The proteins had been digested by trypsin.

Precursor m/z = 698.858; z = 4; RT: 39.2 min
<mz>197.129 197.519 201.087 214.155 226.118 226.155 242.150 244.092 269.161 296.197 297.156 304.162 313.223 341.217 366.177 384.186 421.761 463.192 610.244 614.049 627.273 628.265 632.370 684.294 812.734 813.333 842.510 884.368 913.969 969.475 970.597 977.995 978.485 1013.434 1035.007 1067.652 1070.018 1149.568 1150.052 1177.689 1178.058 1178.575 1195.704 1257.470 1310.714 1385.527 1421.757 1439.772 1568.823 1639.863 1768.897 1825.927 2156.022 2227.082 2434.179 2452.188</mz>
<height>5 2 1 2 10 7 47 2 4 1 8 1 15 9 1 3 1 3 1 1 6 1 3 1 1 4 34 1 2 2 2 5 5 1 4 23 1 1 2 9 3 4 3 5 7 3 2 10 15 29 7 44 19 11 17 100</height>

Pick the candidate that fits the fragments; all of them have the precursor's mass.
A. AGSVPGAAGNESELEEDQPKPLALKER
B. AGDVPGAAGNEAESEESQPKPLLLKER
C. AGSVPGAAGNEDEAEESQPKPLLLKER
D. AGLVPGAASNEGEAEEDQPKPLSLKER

Option: D; peptide: AGLVPGAASNEGEAEEDQPKPLSLKER.

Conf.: 99%
Explained peaks: y2 at 304.162 | y5 at 632.370 | y7 at 842.510 | y7^2 at 421.761 | y8 at 970.597 | y9 at 1067.652 | y10 at 1195.704 | y12 at 1439.772 | y13 at 1568.823 | y14 at 1639.863 | y15 at 1768.897 | y16 at 1825.927 | y17^2 at 977.995 | y18^2 at 1035.007 | y19 at 2156.022 | y20 at 2227.082 | y21^2 at 1149.568 | y22^2 at 1178.058 | y23 at 2452.188 | b3 at 242.150 | b4 at 341.217 | y10-18 at 1177.689 | y12-18 at 1421.757 | y17-17^2 at 969.475 | y19-17^2 at 1070.018 | y23-18 at 2434.179 | a3 at 214.155 | a4 at 313.223 | internal-VP at 197.129 | internal-EA at 201.087 | internal-QP at 226.118 | internal-PK at 226.155 | internal-NE at 244.092 | internal-PGAA at 297.156 | internal-PGAAS at 384.186